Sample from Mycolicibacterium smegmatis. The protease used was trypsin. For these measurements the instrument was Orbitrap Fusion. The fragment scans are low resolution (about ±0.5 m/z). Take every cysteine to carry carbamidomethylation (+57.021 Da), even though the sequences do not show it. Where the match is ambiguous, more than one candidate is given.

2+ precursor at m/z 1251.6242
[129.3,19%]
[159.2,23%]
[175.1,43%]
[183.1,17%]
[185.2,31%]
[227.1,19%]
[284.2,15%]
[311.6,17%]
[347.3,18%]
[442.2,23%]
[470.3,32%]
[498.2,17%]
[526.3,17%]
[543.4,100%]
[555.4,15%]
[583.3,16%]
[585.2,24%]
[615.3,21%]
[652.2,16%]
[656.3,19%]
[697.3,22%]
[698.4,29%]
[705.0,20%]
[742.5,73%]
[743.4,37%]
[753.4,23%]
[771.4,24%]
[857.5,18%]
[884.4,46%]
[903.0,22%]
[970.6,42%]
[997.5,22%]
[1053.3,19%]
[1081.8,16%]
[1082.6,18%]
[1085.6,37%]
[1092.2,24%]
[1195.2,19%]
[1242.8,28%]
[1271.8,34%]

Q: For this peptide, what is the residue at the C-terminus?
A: Arginine, written R.

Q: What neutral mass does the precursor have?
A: 2501.234 Da, from (m/z − 1.00728) × 2.

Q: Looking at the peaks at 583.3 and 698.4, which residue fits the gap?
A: Delta = 115.1; match: aspartate (D) (residue mass 115.0).

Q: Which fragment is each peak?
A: 159.2 imm W | 175.1 y1 | 183.1 a2 | 347.3 y3 | 526.3 y5-17 | 543.4 y5 | 555.4 a5 | 583.3 b5 | 698.4 b6 | 705.0 y12^2+ | 742.5 y7 | 743.4 y7 isotope | 753.4 y13^2+ | 857.5 y8 | 884.4 b8 | 903.0 y16^2+ | 970.6 y9 | 997.5 b9 | 1085.6 y10 | 1195.2 y21^2+ | 1242.8 prec-18^2+ | 1271.8 y11

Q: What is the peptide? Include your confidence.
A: LPEGWDADLPHWDLDAKPVATR
Confidence: 99%

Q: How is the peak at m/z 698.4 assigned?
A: The peak at m/z 698.4 is the ion b6, which here means the first 6 residues (LPEGWD), charge 1+.

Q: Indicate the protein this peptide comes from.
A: Transketolase (tkt, A0QWY0), residues 357 to 378.

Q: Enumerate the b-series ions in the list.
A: b5, b6, b8 and b9.

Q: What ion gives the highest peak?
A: Peak at m/z 543.4, assigned y5: the last 5 residues (PVATR), charge 1+.